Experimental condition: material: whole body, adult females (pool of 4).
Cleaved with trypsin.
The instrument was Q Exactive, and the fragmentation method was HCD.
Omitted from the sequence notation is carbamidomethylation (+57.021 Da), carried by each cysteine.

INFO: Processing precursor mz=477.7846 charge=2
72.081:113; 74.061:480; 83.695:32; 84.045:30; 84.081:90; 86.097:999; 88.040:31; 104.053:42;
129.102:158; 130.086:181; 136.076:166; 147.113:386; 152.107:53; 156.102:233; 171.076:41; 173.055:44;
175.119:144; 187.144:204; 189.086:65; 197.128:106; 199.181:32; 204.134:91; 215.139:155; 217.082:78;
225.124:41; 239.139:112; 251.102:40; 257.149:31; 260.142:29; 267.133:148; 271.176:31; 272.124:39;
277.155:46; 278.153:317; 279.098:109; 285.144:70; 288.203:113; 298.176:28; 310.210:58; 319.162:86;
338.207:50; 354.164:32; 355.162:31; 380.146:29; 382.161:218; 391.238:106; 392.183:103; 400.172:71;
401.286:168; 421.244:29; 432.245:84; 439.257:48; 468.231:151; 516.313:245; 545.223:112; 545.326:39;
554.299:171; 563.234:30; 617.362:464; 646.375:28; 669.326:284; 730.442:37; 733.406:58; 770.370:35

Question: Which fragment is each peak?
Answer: 175.12 is y1 +R; 288.20 is y2 +I; 401.29 is y3 +I; 516.31 is y4 +D; 617.36 is y5 +T; 730.44 is y6 +I; 225.12 is b2 +[Gln->pyro-Glu]-QL; 338.21 is b3 +I; 439.26 is b4 +T; 271.18 is y2-NH3; 421.24 is b4-H2O; 84.05 is a1; 197.13 is a2; 310.21 is a3; 74.06 is immonium T; 86.10 is immonium L/I; 88.04 is immonium D

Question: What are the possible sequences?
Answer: [Gln->pyro-Glu]-QLITDIIR (very high, 99%)

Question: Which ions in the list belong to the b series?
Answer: b2, b3 and b4.

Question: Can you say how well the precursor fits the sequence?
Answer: Taking 477.7846 as the calculated m/z, the error equals +0.1 ppm.

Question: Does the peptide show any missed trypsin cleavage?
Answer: None.